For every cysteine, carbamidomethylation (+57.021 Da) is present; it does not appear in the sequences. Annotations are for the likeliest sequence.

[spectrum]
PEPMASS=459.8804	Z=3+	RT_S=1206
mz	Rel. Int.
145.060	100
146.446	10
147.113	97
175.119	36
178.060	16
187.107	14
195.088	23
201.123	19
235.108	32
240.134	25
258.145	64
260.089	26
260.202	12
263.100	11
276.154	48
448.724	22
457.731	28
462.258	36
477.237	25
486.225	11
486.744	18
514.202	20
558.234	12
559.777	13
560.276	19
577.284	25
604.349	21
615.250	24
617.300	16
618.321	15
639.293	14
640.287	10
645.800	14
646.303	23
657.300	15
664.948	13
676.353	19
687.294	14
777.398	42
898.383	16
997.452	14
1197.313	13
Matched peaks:
y1: 147.11
y2: 276.15
y4: 462.26
y5: 577.28
y6: 676.35
y7: 777.40
y8^2+: 457.73
y10^2+: 559.78
y11^2+: 617.30
y12^2+: 645.80
b2: 145.06
b3: 260.09
y2-18: 258.15
y8-18^2+: 448.72
y9-18^2+: 477.24
b9-18: 898.38
int(SV): 187.11
int(GH): 195.09
int(TV): 201.12
int(DF-28): 235.11
int(DF): 263.10
y12^2+ iso1: 646.30
Interpretation: SGDFGHTVDSVEK
Est. probability: 99%
Modifications: none
Calculated mass: 1376.6208 Da
Explained intensity: 68%
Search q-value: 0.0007
Termini: one end was not made by the enzyme
Residues whose order the peaks leave open: F4-G5, S10-V11

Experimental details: The sample: organism: Plasmodium falciparum. Proteins were digested with trypsin. Fragmentation: HCD.